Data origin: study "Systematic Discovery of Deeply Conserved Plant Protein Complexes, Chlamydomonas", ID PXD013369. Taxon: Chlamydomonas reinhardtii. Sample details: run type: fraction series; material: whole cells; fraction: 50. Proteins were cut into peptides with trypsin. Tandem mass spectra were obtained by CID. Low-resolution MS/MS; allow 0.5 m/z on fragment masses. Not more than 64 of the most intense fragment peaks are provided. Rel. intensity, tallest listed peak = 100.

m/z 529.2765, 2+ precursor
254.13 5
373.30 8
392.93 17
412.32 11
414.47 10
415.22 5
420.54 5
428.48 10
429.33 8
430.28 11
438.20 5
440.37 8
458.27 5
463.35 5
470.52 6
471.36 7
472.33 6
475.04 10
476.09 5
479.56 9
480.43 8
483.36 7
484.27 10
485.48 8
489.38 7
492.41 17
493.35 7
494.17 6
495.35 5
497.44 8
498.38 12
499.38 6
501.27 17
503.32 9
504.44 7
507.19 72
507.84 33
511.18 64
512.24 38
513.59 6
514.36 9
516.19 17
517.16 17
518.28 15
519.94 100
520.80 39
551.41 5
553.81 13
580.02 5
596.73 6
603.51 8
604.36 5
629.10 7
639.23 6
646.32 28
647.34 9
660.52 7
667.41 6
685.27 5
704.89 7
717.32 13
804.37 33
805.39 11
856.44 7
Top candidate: GPVSAIC[Carbamidomethyl]TPR (confidence 0.90)
Mods: carbamidomethylation on C7 | Error: -0.2 ppm | Matched intensity: 35% | Bond coverage: 4 of 9 | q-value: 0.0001 | From protein: Flagellar associated protein (CHLRE_06g280350v5, A0A2K3DPK4) | Position in protein: 89-98 | Protein's organism: Chlamydomonas reinhardtii | Observed mass: 1056.538 Da
Explained peaks:
  373.30 y3+
  412.32 b5+
  507.19 b6-H2O+
  516.19 y4-NH3+
  519.94 prec-H2O++
  646.32 y5+
  647.34 y5+ iso1
  667.41 b7-H2O+
  685.27 b7+
  717.32 y6+
  804.37 y7+
  805.39 y7+ iso1